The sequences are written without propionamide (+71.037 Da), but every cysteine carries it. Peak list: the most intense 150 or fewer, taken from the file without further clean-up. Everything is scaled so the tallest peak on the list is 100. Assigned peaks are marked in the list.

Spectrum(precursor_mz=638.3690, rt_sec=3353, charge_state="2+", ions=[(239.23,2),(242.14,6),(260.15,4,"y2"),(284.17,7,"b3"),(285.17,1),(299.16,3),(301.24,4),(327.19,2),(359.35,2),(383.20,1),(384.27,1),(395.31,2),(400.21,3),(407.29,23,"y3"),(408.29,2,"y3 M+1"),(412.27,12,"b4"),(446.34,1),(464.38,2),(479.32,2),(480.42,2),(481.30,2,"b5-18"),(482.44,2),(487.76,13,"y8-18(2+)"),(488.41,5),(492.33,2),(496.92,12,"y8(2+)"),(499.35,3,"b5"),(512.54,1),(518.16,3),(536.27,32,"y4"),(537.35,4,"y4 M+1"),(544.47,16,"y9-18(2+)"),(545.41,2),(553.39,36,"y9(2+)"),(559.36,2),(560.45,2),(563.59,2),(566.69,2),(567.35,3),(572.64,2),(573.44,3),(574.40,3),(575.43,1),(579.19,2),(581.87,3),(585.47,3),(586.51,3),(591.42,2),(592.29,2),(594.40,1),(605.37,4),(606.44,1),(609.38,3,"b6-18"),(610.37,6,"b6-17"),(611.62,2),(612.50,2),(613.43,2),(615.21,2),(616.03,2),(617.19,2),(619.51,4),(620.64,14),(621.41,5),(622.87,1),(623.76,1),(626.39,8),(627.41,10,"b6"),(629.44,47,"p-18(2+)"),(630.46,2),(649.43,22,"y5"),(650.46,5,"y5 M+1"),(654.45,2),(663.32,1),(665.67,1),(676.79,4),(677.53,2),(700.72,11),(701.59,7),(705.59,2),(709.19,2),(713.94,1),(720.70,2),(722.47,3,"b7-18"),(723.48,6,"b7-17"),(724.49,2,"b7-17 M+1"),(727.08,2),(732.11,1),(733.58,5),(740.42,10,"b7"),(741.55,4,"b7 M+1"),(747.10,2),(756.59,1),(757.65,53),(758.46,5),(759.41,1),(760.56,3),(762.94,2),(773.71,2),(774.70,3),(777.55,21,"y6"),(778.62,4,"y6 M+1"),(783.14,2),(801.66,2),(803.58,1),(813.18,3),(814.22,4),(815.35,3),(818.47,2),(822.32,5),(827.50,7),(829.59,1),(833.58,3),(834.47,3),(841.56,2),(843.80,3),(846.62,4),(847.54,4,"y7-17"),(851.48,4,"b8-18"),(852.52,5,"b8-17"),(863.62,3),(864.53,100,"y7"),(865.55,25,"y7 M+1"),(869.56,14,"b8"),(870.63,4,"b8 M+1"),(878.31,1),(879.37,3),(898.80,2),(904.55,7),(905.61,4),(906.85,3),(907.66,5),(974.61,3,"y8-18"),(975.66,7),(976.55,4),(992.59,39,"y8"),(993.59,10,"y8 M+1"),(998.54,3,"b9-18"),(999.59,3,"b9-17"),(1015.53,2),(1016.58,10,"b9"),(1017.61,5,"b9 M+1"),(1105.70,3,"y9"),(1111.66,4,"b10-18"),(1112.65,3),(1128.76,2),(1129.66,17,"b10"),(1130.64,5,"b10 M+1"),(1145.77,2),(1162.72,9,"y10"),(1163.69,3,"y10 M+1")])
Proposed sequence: LGLQSQIEFLK
How sure: very high
Elemental formula: C59H98N14O17
Share of listed intensity explained: 63%
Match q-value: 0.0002
Observed mass: 1274.723 Da

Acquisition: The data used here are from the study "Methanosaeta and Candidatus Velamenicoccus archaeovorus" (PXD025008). Sample conditions: run type: fraction series; organism: Methanosaeta and Candidatus Velamenicoccus archaeovorus (enrichment culture); material: cells; medium: methanogenic medium with limonene as carbon source; extract: 10 000 S pellet (10kS cells); fraction: gel slice 02. Enzyme: trypsin. The instrument was LTQ Orbitrap Velos, and the fragmentation method was CID. MS2 resolution: low (0.5 m/z tolerance).